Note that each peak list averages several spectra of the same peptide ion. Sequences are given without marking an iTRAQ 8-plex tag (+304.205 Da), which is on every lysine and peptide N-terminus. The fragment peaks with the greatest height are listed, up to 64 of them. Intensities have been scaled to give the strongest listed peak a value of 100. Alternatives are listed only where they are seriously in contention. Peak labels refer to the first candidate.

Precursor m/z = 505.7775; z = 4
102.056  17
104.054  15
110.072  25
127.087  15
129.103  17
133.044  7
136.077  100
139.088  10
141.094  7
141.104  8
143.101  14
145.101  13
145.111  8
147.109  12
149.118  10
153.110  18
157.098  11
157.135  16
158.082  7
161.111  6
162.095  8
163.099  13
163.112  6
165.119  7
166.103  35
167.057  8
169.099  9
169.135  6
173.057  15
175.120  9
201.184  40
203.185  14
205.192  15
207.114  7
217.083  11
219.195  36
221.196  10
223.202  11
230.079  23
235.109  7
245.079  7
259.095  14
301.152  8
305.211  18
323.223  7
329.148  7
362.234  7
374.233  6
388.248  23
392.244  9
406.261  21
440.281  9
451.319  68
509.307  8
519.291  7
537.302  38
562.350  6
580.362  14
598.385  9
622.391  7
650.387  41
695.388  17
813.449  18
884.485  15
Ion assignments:
451.319: y1+ +K
580.362: y2+ +E
695.388: y3+ +D
406.261: b1+ +T
537.302: b2+ +M
650.387: b3+ +L
813.449: b4+ +Y
884.485: b5+ +A
562.350: y2-H2O+
519.291: b2-H2O+
509.307: a2+
622.391: a3+
230.079: int N[Deamidated]GG
329.148: int N[Deamidated]GGV
102.056: immonium E
104.054: immonium M
136.077: immonium Y
305.211: whole tag
Plausible peptides:
  TMLYAIN[Deamidated]GGVDEK: 99%
Monoisotopic mass: 2019.0808 Da
Share of listed intensity explained: 44%
Organism: Escherichia coli

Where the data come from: Species of origin: Escherichia coli. Fragmentation: HCD.